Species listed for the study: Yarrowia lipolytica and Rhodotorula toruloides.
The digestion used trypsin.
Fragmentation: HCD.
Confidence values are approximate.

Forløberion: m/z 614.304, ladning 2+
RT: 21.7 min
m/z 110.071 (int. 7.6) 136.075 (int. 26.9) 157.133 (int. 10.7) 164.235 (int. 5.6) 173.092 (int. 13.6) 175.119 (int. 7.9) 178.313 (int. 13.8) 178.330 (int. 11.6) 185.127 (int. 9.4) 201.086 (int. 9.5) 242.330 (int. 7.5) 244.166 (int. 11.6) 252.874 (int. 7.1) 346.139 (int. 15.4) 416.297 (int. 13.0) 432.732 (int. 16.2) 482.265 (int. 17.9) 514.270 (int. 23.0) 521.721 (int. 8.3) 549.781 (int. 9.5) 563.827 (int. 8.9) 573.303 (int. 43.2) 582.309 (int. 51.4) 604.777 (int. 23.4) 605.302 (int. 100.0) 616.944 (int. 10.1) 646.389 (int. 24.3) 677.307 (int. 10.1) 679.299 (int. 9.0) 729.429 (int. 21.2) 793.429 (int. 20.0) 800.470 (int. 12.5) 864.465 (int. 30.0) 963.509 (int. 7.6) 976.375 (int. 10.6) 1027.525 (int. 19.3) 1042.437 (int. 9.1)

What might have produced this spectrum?
EAYAM(ox)TELRK
Probability correct: 99%

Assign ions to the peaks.
p-H2O^2 (605.302), p-CH4SO^2 (582.309), y7 (864.465), imm. Y (136.075), y5 (646.389), y8^2 (514.270), y6-CH4SO (729.429), y6 (793.429), y8 (1027.525), y8-CH4SO^2 (482.265), y7^2 (432.732), b3-H2O (346.139), a2 (173.092), y3 (416.297), y9^2 (549.781), b2 (201.086)

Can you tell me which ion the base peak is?
The peak at m/z 605.302 belongs to p-H2O^2, i.e. the whole peptide after loss of water.